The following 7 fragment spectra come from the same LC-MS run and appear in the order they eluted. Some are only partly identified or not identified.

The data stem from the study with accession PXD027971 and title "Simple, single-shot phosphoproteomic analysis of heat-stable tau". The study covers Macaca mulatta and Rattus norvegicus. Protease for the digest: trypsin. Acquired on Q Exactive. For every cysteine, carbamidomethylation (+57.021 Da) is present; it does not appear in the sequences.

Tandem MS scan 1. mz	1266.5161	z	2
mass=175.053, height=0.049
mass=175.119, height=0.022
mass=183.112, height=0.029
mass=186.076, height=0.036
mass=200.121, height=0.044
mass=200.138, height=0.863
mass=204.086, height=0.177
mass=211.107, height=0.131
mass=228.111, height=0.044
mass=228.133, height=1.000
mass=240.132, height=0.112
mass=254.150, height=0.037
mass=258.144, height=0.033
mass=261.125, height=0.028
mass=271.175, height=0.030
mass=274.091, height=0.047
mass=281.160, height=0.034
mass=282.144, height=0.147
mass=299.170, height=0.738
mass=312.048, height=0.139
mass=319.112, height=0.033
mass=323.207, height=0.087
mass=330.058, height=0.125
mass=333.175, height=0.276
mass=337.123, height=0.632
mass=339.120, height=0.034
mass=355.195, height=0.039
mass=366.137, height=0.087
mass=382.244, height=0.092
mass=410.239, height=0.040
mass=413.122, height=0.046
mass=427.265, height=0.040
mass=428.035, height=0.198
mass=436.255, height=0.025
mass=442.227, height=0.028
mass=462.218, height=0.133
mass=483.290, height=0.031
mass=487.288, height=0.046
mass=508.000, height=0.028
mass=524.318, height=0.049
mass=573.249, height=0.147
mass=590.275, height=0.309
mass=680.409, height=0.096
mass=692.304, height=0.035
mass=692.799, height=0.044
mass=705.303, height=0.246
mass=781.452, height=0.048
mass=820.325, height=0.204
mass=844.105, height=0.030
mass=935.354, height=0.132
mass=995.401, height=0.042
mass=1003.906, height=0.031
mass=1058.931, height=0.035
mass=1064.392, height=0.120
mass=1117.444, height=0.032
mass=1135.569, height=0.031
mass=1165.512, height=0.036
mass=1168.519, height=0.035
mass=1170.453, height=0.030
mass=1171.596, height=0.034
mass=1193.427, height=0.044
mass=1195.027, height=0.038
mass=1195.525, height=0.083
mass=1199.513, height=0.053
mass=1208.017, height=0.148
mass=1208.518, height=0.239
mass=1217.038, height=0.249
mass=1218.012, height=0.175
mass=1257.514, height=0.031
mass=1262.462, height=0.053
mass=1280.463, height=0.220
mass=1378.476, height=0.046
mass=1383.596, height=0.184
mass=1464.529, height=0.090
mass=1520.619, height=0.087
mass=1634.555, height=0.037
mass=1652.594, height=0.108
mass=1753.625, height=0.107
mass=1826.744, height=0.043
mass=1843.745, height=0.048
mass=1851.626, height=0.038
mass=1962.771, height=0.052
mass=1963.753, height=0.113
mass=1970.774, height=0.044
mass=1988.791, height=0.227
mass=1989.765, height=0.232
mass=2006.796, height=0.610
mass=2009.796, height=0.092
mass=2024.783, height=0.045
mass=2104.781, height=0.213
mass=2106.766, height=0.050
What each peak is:
333.175 y3
462.218 y4
590.275 y5
705.303 y6
820.325 y7
935.354 y8
1064.392 y9
1193.427 y10
1280.463 y11
1851.626 y16
2104.781 y19
228.133 b2
299.170 b3
427.265 b4
524.318 b5
680.409 b7
781.452 b8
1826.744 b17
258.144 y2-H2O
573.249 y5-NH3
1262.462 y11-H2O
1378.476 y12-NH3
1464.529 y13-H3PO4
1652.594 y15-H3PO4
1753.625 y16-H3PO4
2006.796 y19-H3PO4
1003.906 y19-H3PO4^2
211.107 b2-NH3
281.160 b3-H2O
282.144 b3-NH3
410.239 b4-NH3
200.138 a2
271.175 a3
1217.038 p-H3PO4^2
1257.514 p-NH3^2
254.150 int PGV
355.195 int PGVT
382.244 int KPGV
442.227 int PGVTS
Call: NLAKPGVTSTS[+79.9663]DSEEDDDQEGEK at M+1
Estimated probability: 0.50
Lower-ranked matches: NLAKPGVTSTSDS[+79.9663]EEDDDQEGEK at M+1 [0.30]; NLAKPGVTS[+79.9663]TSDSEEDDDQEGEK at M+1 [0.10]; NLAKPGVTST[+79.9663]SDSEEDDDQEGEK at M+1 [0.10]
Positional isomers that this scan does not fully resolve.
Source protein: PC4 and SFRS1-interacting protein (Psip1, Q812D1) | Protein's organism: Rattus norvegicus

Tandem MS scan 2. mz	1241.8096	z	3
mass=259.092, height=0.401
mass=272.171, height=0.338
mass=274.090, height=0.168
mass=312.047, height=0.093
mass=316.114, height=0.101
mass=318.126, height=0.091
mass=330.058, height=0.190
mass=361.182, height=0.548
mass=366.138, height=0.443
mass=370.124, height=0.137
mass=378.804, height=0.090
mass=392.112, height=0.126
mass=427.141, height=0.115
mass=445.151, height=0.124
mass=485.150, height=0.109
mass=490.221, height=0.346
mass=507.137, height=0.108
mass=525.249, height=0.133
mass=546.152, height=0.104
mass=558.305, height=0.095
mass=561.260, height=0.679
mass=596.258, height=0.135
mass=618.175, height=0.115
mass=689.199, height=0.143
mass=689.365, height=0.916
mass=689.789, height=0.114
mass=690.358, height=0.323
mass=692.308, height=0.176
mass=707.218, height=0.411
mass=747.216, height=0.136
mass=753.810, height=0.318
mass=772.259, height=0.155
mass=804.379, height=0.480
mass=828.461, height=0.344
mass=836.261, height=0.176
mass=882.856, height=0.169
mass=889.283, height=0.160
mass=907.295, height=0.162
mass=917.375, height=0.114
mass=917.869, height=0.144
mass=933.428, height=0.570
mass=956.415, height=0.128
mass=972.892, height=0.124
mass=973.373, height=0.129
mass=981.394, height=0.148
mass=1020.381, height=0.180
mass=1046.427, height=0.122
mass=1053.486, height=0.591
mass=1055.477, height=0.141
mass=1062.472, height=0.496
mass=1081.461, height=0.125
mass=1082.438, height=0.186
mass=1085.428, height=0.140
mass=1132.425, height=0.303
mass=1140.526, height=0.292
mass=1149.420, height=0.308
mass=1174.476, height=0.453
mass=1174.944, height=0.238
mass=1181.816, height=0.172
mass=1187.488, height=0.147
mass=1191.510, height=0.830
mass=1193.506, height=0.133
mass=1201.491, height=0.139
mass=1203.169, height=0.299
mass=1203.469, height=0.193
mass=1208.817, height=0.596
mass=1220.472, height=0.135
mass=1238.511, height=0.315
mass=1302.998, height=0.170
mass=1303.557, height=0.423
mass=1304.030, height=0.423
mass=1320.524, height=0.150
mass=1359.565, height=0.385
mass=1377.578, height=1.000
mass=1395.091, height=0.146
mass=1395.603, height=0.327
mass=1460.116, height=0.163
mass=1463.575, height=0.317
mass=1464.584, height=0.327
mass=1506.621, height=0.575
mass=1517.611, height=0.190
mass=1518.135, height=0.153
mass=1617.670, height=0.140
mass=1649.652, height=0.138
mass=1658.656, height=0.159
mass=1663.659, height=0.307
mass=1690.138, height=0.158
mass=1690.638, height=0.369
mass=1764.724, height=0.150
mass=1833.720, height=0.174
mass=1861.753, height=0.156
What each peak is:
361.182 y3
490.221 y4
561.260 y5
689.365 y6
804.379 y7
933.428 y8
1062.472 y9
1191.510 y10
596.258 y10^2
1377.578 y12
1506.621 y13
753.810 y13^2
1764.724 y15
882.856 y15^2
445.151 b4
707.218 b6
836.261 b7
907.295 b8
1020.381 b9
1149.420 b10
1463.575 b13
1663.659 b15
1174.476 y10-NH3
1359.565 y12-H2O
1617.670 y14-H2O
1833.720 y16-H3PO4
917.375 y16-H3PO4^2
981.394 y17-H3PO4^2
1238.511 y22-H3PO4^2
1395.091 y25-H3PO4^2
427.141 b4-H2O
689.199 b6-H2O
772.259 b7-CH4SO
889.283 b8-H2O
1085.428 b10-CH4SO
1517.611 b14-NH3
1690.138 b30-H3PO4^2
1208.817 p-H3PO4^3
259.092 int EE
316.114 int DEA
392.112 int EDM[+15.9949]
507.137 int EDM[+15.9949]D
917.869 y16-H3PO4^2 M+1
1395.603 y25-H3PO4^2 M+1
1464.584 b13 M+1
1690.638 b30-H3PO4^2 M+1
Call: AEEDM[+15.9949]DEALEKGEAEQS[+79.9663]EEEGEEEEDKAEDAR at M+1
Estimated probability: 0.98
Molecular formula: C142H221N38O75PS | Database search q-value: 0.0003 | Source protein: Microtubule-associated protein 1B (Map1b, P15205) | Protein's organism: Rattus norvegicus

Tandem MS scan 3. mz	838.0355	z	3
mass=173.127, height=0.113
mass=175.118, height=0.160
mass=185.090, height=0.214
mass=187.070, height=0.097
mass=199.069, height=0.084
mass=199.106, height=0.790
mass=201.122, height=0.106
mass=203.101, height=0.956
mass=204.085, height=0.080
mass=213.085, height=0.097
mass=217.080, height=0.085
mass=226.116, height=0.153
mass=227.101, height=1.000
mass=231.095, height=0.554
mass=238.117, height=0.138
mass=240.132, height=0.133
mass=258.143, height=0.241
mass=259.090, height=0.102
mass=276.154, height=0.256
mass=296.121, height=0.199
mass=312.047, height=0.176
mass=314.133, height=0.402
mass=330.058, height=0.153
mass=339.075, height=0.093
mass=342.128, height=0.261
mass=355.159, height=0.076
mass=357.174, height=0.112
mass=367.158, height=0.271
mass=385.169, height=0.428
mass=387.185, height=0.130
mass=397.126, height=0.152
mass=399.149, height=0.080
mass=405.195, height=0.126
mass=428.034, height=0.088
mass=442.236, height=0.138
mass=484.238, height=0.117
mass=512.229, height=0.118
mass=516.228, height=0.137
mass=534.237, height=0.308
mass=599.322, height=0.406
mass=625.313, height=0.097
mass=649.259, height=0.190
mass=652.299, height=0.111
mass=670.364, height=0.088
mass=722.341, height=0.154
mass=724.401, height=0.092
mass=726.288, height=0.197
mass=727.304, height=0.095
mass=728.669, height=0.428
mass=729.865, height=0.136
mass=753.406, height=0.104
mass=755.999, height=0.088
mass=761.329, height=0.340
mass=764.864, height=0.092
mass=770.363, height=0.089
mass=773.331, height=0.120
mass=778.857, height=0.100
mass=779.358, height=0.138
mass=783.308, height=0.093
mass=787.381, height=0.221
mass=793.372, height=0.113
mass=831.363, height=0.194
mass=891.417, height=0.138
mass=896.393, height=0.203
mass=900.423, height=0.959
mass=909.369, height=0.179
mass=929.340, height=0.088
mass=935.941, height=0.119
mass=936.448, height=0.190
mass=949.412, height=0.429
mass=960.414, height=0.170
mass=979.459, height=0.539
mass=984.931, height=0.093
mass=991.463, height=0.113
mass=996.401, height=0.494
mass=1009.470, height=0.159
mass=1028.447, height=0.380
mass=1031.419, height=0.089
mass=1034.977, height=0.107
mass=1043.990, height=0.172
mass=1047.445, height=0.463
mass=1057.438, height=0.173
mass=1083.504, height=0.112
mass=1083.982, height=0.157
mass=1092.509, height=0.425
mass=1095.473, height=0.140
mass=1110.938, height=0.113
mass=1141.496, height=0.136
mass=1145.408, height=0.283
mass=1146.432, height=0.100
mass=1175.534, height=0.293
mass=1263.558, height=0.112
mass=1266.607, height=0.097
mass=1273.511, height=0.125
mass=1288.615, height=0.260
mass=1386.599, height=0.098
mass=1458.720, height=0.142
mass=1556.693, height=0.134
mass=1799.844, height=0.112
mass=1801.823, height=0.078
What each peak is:
276.154 y2
405.195 y3
203.101 y3^2
534.237 y4
649.259 y5
929.340 y7
1145.408 y9
1273.511 y10
1386.599 y11
1556.693 y13
778.857 y13^2
949.412 y16^2
984.931 y17^2
1028.447 y18^2
1141.496 y20^2
761.329 y20^3
231.095 b2
258.143 y2-H2O
387.185 y3-H2O
516.228 y4-H2O
831.363 y7-H3PO4
960.414 y8-H3PO4
1047.445 y9-H3PO4
1175.534 y10-H3PO4
1288.615 y11-H3PO4
1458.720 y13-H3PO4
729.865 y13-H3PO4^2
787.381 y14-H3PO4^2
1799.844 y16-H3PO4
900.423 y16-H3PO4^2
935.941 y17-H3PO4^2
979.459 y18-H3PO4^2
1043.990 y19-H3PO4^2
1092.509 y20-H3PO4^2
213.085 b2-H2O
199.069 int ES-H2O
199.106 int EP-CO
217.080 int ES
227.101 int EP
259.090 int EE
296.121 int PES-H2O
314.133 int PES
342.128 int PEN[+0.9840]
385.169 int PESA
399.149 int PEN[+0.9840]G
512.229 int PEN[+0.9840]GI
625.313 int PEN[+0.9840]GIL
779.358 y13^2 M+1
936.448 y17-H3PO4^2 M+1
Call: TEPESAPEN[+0.9840]GILKSES[+79.9663]LDEEEK
Estimated probability: 0.90
Molecular formula: C101H163N24O48P | Error: +2.3 ppm | Source protein: cAMP regulated phosphoprotein 21 (Arpp21, A0A0G2JVX9) | Protein's organism: Rattus norvegicus

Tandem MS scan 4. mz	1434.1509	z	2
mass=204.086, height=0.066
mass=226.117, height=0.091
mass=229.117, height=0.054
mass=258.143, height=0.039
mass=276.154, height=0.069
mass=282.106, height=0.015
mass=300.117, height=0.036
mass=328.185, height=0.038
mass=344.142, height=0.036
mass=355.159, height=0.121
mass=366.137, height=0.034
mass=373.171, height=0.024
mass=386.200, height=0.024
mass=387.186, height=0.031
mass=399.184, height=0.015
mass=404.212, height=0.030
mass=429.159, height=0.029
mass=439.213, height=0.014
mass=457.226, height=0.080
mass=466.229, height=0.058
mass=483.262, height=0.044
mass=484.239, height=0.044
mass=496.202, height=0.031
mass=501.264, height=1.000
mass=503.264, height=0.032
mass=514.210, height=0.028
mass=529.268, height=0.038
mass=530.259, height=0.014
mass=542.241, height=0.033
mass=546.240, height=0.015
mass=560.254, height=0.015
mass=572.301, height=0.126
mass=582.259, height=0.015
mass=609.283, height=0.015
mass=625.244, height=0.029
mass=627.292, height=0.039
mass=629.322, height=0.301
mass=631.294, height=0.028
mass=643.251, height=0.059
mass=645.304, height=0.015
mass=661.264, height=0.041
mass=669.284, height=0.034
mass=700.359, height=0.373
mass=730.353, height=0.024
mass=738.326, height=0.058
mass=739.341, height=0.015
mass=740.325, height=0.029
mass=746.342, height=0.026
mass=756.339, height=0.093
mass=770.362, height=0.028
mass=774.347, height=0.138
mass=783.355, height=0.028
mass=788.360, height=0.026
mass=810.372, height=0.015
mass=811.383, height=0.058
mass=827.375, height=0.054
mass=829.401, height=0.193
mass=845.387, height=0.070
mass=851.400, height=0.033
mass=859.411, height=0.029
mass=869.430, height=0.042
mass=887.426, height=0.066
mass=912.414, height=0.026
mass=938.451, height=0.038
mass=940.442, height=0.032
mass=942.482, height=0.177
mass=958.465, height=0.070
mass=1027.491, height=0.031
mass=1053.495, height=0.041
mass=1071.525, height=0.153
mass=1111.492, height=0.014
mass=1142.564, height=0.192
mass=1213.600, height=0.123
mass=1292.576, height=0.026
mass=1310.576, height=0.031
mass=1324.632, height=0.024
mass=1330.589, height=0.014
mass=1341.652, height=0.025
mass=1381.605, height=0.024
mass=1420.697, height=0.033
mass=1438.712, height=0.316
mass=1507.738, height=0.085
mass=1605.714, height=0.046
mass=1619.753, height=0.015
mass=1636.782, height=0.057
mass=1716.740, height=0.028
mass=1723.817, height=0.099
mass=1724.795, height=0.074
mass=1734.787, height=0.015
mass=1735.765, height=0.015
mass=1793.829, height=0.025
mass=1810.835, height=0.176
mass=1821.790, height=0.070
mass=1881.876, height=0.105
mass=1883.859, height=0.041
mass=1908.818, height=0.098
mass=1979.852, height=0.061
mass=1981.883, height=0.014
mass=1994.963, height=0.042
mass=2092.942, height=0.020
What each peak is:
276.154 y2
404.212 y3
501.264 y4
572.301 y5
629.322 y6
700.359 y7
829.401 y8
942.482 y9
1071.525 y10
1142.564 y11
1213.600 y12
1341.652 y13
1438.712 y14
1605.714 y15
1821.790 y17
1908.818 y18
1979.852 y19
2092.942 y20
1111.492 y21^2
229.117 b2
328.185 b3
457.226 b4
645.304 b6
774.347 b7
887.426 b8
958.465 b9
258.143 y2-H2O
386.200 y3-H2O
387.186 y3-NH3
484.239 y4-NH3
811.383 y8-H2O
1324.632 y13-NH3
1420.697 y14-H2O
1507.738 y15-H3PO4
1636.782 y16-H3PO4
1716.740 y16-H2O
1723.817 y17-H3PO4
1810.835 y18-H3PO4
1881.876 y19-H3PO4
1994.963 y20-H3PO4
1310.576 y25-H2O^2
439.213 b4-H2O
627.292 b6-H2O
756.339 b7-H2O
1027.491 b10-H2O
1330.589 b13-H3PO4
226.117 int PQ
344.142 int DVE
355.159 int PQE
Call: IDVESTELASSES[+79.9663]PQAAELEAGAPQEK at M+1
Estimated probability: 0.99
Molecular formula: C116H189N30O52P | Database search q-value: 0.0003 | Source protein: Amphiphysin (Amph, O08838) | Protein's organism: Rattus norvegicus

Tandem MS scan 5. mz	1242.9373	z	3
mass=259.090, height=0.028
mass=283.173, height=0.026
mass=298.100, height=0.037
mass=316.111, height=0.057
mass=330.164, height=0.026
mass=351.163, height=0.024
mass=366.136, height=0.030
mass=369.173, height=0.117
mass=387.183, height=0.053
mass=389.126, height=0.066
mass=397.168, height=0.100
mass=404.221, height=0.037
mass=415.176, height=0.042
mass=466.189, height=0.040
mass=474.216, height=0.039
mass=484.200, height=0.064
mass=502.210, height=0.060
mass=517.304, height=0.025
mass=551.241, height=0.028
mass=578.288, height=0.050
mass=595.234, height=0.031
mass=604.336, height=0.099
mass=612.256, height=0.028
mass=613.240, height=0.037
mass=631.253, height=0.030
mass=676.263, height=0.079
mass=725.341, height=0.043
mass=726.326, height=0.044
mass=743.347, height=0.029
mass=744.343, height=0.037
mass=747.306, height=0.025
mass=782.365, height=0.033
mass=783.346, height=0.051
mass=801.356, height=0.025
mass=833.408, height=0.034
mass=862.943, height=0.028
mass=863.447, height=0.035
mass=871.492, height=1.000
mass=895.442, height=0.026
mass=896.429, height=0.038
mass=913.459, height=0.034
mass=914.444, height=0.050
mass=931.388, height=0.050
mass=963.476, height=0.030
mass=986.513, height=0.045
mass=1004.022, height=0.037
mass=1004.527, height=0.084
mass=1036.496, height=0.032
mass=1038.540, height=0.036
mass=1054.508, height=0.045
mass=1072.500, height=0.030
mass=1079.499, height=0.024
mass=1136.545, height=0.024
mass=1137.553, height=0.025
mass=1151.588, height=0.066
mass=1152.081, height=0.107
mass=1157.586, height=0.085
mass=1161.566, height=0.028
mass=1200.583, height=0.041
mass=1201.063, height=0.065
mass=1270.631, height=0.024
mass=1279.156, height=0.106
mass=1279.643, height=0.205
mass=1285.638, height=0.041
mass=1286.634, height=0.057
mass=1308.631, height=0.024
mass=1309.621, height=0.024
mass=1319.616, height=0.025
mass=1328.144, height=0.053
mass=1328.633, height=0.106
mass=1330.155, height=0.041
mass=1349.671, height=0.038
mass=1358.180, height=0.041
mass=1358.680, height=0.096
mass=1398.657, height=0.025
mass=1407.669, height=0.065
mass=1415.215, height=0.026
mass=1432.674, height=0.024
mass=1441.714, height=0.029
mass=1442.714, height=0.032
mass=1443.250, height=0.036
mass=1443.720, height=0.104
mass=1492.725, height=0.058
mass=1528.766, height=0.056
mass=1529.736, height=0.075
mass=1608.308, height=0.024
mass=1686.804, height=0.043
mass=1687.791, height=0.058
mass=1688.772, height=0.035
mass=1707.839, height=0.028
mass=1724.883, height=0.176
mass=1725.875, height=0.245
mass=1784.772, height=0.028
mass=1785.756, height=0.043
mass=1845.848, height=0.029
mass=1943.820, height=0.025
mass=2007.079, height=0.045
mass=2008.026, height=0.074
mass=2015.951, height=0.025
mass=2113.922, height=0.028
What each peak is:
404.221 y3
517.304 y4
604.336 y5
871.492 y8
986.513 y9
1157.586 y11
1286.634 y12
1442.714 y14
1529.736 y15
1725.875 y17
863.447 y17^2
2008.026 y20
1004.527 y20^2
1201.063 y23^2
1328.633 y26^2
1407.669 y28^2
1492.725 y30^2
259.090 b2
316.111 b3
415.176 b4
502.210 b5
743.347 b7
913.459 b9
1707.839 y17-H2O
1079.499 y21-NH3^2
1152.081 y23-H3PO4^2
1279.643 y26-H3PO4^2
1319.616 y26-H2O^2
1330.155 y27-H3PO4^2
1358.680 y28-H3PO4^2
1398.657 y28-H2O^2
1415.215 y29-H3PO4^2
1443.720 y30-H3PO4^2
298.100 b3-H2O
397.168 b4-H2O
484.200 b5-H2O
612.256 b6-H2O
613.240 b6-NH3
725.341 b7-H2O
726.326 b7-NH3
782.365 b8-H2O
783.346 b8-NH3
895.442 b9-H2O
896.429 b9-NH3
1054.508 b11-NH3
1308.631 b14-H2O
1309.621 b14-NH3
387.183 a4
474.216 a5
283.173 int PGK
676.263 int PES[+79.9663]PGK
Call: EEGVSQLGLGTPSAPES[+79.9663]PGKPVSGVQ[+0.9840]GNDPGISLTQR
Estimated probability: 0.80
Lower-ranked matches: EEGVSQLGLGTPSAPES[+79.9663]PGKPVSGVQGN[+0.9840]DPGISLTQR [0.05]
Source protein: Tankyrase 1 binding protein 1 (Tnks1bp1, D3ZF26) | Protein's organism: Rattus norvegicus

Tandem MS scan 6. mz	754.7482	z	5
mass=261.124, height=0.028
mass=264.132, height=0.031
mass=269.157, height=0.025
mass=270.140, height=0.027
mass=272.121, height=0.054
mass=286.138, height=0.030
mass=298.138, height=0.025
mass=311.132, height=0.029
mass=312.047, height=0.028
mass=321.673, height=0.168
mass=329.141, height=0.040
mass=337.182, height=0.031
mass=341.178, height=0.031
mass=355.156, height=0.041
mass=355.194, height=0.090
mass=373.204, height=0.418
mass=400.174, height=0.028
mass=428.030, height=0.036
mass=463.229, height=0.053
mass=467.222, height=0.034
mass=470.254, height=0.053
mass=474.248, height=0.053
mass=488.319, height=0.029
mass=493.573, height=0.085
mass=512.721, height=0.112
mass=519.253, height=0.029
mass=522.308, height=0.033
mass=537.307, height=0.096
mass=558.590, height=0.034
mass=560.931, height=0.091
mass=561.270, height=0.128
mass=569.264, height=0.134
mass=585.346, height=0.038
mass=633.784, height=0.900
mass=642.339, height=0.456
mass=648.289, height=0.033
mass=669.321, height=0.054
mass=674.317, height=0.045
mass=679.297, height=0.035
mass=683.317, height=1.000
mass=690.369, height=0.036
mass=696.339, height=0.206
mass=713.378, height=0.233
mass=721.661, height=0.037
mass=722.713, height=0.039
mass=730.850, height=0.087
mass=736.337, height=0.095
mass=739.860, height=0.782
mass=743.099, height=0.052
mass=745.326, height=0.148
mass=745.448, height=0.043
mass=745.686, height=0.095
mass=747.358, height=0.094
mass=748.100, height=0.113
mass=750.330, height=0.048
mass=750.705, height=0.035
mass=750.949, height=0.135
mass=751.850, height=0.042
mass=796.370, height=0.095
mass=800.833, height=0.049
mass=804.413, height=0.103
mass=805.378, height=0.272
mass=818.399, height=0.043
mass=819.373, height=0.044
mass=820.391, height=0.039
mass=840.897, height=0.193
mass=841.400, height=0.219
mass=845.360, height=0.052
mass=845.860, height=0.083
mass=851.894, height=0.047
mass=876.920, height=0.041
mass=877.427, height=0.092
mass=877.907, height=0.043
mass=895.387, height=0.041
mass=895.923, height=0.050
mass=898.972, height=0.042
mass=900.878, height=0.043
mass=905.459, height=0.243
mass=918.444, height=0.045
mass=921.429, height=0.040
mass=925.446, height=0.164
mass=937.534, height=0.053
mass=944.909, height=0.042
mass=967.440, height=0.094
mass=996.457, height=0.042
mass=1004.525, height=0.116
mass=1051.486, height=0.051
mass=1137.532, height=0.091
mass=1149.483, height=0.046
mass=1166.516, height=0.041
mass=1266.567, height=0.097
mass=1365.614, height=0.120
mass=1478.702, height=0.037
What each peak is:
373.204 y3
474.248 y4
642.339 y6
321.673 y6^2
713.378 y7
925.446 y9
463.229 y9^2
1149.483 y11
745.326 y14^2
845.360 y16^2
944.909 y18^2
895.387 b7
512.721 b8^2
1137.532 b9
569.264 b9^2
1266.567 b10
633.784 b10^2
1365.614 b11
683.317 b11^2
1478.702 b12
739.860 b12^2
493.573 b12^3
805.378 b13^2
840.897 b14^2
560.931 b14^3
355.194 y3-H2O
1051.486 y11-H3PO4
1166.516 y12-H3PO4
696.339 y14-H3PO4^2
800.833 y15-H2O^2
900.878 y17-NH3^2
895.923 y18-H3PO4^2
674.317 b11-H2O^2
730.850 b12-H2O^2
796.370 b13-H2O^2
967.440 b17-H2O^2
270.140 int PAT
272.121 int AAE
298.138 int AEP
311.132 int EAQ-H2O
329.141 int EAQ
341.178 int PKD
355.156 int DAPA
561.270 b14^3 M+1
841.400 b14^2 M+1
845.860 y16^2 M+1
Call: RPYPHDEELEVLMAAEAQAEPKDGS[+79.9663]PDAPATPEK at M+1
Estimated probability: 0.98
Molecular formula: C159H247N42O60PS | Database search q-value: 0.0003 | Source protein: Microtubule-associated protein 2 (Map2, P15146) | Protein's organism: Rattus norvegicus

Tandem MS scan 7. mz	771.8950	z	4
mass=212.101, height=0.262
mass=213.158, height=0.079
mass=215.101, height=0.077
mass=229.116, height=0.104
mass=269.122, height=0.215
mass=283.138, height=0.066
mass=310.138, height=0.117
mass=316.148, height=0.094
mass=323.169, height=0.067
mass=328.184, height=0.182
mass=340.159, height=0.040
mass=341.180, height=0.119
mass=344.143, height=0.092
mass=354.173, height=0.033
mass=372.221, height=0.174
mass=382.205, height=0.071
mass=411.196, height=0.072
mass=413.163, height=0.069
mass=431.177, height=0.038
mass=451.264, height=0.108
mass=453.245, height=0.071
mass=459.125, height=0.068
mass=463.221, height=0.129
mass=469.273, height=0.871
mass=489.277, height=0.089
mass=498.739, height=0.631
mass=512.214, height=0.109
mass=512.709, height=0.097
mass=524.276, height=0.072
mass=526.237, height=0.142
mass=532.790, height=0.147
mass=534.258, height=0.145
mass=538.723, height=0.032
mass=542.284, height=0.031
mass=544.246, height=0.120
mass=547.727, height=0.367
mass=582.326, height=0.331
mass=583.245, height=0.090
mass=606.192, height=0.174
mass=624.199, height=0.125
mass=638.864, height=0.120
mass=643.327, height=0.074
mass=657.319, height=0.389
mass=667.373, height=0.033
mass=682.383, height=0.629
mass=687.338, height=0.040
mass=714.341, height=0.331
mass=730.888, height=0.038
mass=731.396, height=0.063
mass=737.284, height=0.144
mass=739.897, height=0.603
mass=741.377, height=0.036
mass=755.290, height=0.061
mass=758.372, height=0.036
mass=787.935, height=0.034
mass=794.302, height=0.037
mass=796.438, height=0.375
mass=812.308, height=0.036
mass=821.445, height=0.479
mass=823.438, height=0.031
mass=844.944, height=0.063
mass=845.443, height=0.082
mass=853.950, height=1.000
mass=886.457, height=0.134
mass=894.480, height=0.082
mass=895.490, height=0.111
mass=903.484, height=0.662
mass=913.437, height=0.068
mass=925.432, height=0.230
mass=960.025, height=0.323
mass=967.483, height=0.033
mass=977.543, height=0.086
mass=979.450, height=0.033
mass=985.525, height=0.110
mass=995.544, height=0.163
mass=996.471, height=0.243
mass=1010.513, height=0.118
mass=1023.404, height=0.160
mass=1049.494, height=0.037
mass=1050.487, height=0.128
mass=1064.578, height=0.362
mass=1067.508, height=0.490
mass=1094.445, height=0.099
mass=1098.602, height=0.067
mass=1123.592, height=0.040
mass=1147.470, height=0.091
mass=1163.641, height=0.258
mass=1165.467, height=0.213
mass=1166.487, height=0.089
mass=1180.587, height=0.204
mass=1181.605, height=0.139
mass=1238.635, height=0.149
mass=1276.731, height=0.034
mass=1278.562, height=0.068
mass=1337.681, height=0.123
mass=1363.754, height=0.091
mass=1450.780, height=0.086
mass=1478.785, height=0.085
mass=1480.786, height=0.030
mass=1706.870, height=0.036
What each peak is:
372.221 y4
469.273 y5
667.373 y7
821.445 y9
977.543 y10
489.277 y10^2
1064.578 y11
532.790 y11^2
1163.641 y12
582.326 y12^2
1276.731 y13
638.864 y13^2
1363.754 y14
682.383 y14^2
1478.785 y15
739.897 y15^2
796.438 y16^2
853.950 y17^2
903.484 y18^2
960.025 y19^2
995.544 y20^2
755.290 b6
812.308 b7
1023.404 b9
1094.445 b10
1278.562 b12
524.276 y11-NH3^2
730.888 y15-H2O^2
844.944 y17-H2O^2
845.443 y17-NH3^2
894.480 y18-H2O^2
310.138 b3-H3PO4
624.199 b5-H2O
657.319 b6-H3PO4
737.284 b6-H2O
714.341 b7-H3PO4
794.302 b7-H2O
925.432 b9-H3PO4
996.471 b10-H3PO4
1067.508 b11-H3PO4
1147.470 b11-H2O
212.101 int PN
213.158 int LV
215.101 int VD
229.116 int DL
269.122 int GPN
283.138 int PNA
316.148 int LDS
323.169 int PPGA
328.184 int LVD
340.159 int GPNA
344.143 int DLD
354.173 int PNAA
382.205 int LGPN
431.177 int DLDS
731.396 y15-H2O^2 M+1
Call: T[+79.9663]PESFLGPNAALVDLDSLVSRPGPTPPGAK at M+1
Estimated probability: 0.80
Lower-ranked matches: TPES[+79.9663]FLGPNAALVDLDSLVSRPGPTPPGAK at M+1 [0.15]
Positional isomers that this scan does not fully resolve.
Source protein: Epsin-1 (Epn1, O88339) | Protein's organism: Rattus norvegicus